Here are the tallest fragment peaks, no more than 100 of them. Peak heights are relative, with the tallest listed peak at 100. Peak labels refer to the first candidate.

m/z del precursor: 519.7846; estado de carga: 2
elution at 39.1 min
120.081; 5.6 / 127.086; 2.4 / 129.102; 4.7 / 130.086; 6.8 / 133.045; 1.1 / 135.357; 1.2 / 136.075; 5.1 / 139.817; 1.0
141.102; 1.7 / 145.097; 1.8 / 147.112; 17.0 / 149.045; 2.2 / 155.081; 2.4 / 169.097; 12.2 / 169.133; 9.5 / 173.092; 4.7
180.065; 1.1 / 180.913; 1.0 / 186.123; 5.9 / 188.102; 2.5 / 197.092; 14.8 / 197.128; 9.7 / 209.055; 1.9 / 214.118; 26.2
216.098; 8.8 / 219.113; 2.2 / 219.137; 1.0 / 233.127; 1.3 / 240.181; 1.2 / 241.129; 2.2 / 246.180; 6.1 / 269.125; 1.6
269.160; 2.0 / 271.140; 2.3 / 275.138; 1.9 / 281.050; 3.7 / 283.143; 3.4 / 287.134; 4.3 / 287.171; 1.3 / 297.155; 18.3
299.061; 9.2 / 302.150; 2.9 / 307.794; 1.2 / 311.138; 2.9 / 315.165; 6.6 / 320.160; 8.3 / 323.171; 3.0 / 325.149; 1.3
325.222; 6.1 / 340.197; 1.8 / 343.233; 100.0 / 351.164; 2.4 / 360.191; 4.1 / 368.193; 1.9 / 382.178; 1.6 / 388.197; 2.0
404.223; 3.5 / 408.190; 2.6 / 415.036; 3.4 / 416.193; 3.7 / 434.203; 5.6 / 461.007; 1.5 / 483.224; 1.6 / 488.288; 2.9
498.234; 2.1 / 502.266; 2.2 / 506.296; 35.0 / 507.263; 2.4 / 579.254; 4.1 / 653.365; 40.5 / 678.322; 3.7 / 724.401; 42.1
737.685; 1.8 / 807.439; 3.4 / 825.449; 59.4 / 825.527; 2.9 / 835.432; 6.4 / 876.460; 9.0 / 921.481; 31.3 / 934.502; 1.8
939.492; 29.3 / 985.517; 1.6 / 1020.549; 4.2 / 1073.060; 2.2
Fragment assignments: 147.112 [y1 +K], 246.180 [y2 +V], 343.233 [y3 +P], 506.296 [y4 +Y], 653.365 [y5 +F], 724.401 [y6 +A], 825.449 [y7 +T], 939.492 [y8 +N], 214.118 [b2 +VN], 315.165 [b3 +T], 129.102 [y1-H2O], 130.086 [y1-NH3], 325.222 [y3-H2O], 488.288 [y4-H2O], 807.439 [y7-H2O], 404.223 [y7-H2O++], 921.481 [y8-H2O], 197.092 [b2-NH3], 297.155 [b3-H2O], 368.193 [b4-H2O], 678.322 [b6-H2O], 186.123 [a2], 287.171 [a3], 145.097 [int TA-CO], 155.081 [int TA-H2O], 169.133 [int PV-CO], 173.092 [int TA], 188.102 [int NT-CO], 197.128 [int PV], 216.098 [int NT], 219.113 [int AF], 269.125 [int NTA-H2O], 283.143 [int FY-CO], 287.134 [int NTA], 302.150 [int TAF-H2O], 311.138 [int FY], 320.160 [int TAF], 360.191 [int YPV], 382.178 [int AFY], 408.190 [int FYP], 434.203 [int NTAF], 483.224 [int TAFY], 120.081 [immonium F], 136.075 [immonium Y]
Call: VNTAFYPVK, 99%
Mods: none; Molecular formula: C50H75N11O13; Observed mass: 1037.555 Da; Residues whose order the peaks leave open: none

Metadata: The sample derives from Staphylococcus aureus. Sample details: extract: insoluble protein fraction, trypsin digest. The digestion used trypsin. Acquisition was done on Q Exactive.